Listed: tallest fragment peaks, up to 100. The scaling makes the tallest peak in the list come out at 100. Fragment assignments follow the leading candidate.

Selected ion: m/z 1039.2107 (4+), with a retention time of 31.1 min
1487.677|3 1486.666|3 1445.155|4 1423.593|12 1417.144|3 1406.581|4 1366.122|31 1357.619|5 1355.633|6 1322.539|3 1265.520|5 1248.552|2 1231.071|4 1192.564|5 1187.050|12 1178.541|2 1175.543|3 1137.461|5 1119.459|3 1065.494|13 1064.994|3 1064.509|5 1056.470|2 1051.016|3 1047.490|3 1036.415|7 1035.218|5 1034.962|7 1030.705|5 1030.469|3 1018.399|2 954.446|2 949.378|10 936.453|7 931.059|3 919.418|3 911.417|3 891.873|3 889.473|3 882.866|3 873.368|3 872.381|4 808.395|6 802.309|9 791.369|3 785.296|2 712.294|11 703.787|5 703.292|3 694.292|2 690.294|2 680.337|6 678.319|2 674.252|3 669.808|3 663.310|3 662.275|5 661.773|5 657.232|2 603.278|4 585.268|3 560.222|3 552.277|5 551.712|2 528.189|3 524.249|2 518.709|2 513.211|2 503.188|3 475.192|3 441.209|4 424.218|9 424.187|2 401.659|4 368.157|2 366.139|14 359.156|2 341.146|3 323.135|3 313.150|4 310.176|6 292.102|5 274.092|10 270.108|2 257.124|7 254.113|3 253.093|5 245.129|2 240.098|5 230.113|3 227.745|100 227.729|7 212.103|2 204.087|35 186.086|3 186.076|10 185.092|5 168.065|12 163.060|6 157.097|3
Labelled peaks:
ion	m/z
int(PS-CO)	157.097
int(PS)	185.092
int(QG)	186.086
int(TQ-H2O)	212.103
int(TQ)	230.113
int(PF)	245.129
b2	253.093
int(QQ)	257.124
y2	310.176
int(PSQ)	313.150
int(PSSS)	359.156
b7++	401.659
y3	424.218
int(PSQQ)	441.209
b8++	475.192
b4	503.188
b9++	518.709
y8-NH3++	524.249
y4	552.277
b10-H2O++	560.222
int(PSSSPF)	603.278
b6-NH3	657.232
b12++	661.773
b12++ iso1	662.275
y5-NH3	663.310
y10-NH3++	669.808
b6	674.252
y10++	678.319
y5	680.337
b13-H2O++	703.292
b13-NH3++	703.787
b13++	712.294
y6-NH3	791.369
b7	802.309
y6	808.395
b17-NH3++	882.866
y7-NH3	919.418
y7	936.453
b8	949.378
b9-H2O	1018.399
parent-NH3++++	1034.962
parent-NH3++++ iso1	1035.218
b9	1036.415
y8-NH3	1047.490
y17-NH3++	1056.470
y8	1064.509
y17++	1064.994
b10-H2O	1119.459
b10	1137.461
y9-NH3	1175.543
y19-NH3++	1178.541
y19++	1187.050
y9	1192.564
b11	1265.520
b12	1322.539
y10	1355.633
y23-NH3++	1357.619
y23++	1366.122
b13	1423.593
y25++	1445.155
y11	1486.666
y11 iso1	1487.677
Possible sequences:
* HDSYGNQFSTQGTPSSSPFPSQQTTMYQQQQQQNYK (99%)
Mods: none
Chemical formula: C177H257N51O64S
Error: -0.2 ppm
Share of listed intensity explained: 51%
Backbone bonds with an ion: 22 of 35
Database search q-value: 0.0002
Order not fixed by the main ion series: H1-D2, S3-Y4, G5-N6, P14-S17, P18-F19, P20-T25, Y35-K36

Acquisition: Peptides were produced with trypsin as the protease. The spectra were recorded with HCD fragmentation.